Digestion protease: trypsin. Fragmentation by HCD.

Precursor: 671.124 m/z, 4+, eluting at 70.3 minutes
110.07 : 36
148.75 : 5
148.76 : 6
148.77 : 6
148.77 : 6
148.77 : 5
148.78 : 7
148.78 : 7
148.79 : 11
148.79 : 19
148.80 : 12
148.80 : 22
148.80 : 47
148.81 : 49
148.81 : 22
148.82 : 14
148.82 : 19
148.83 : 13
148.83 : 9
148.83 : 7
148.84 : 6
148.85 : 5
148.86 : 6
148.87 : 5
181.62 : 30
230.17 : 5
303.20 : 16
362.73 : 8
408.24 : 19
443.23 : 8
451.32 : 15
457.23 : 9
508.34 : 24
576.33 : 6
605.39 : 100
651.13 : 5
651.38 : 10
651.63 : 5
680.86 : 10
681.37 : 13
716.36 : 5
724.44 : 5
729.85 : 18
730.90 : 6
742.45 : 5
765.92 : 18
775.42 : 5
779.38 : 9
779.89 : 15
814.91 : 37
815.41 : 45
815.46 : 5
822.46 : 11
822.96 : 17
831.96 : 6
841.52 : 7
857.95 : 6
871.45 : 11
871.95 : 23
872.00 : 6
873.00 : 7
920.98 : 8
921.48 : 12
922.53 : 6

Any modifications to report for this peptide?
Yes, the following: a TMTpro tag on the N-terminus, phosphorylation on T5 and a TMTpro tag on K19.

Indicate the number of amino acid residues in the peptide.
A total of 19 residues.

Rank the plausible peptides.
* [+304.2071]-GVDRT[+79.9663]PYLGDVAIVVHPGK[+304.2071] | almost certain, 99%

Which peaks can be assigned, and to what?
immonium H at 110.07, y3++ at 303.20, b5-H3PO4++ at 408.24, y1 at 451.32, b5++ at 457.23, y2 at 508.34, b3 at 576.33, y3 at 605.39, b10-H3PO4++ at 680.86, b10-H3PO4++ isotope at 681.37, y4-H2O at 724.44, b10++ at 729.85, y4 at 742.45, b12-H3PO4++ at 765.92, b11++ at 779.38, b11++ isotope at 779.89, b12++ at 814.91, b12++ isotope at 815.41, b5-H3PO4 at 815.46, b13-H3PO4++ at 822.46, b13-H3PO4++ isotope at 822.96, y5 at 841.52, b13++ at 871.45, b14-H3PO4++ at 872.00, b14++ at 920.98, b14++ isotope at 921.48

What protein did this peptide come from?
Dihydropyrimidinase-related protein 5 (Dpysl5, Q9EQF6), residues 486 to 504.

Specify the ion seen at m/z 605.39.
That peak, m/z 605.39, is y3: the last 3 residues (PGK), charge 1+.

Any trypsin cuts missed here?
The number of missed sites is 1: after R4.

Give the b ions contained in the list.
b3, b5, b10, b11, b12, b13 and b14.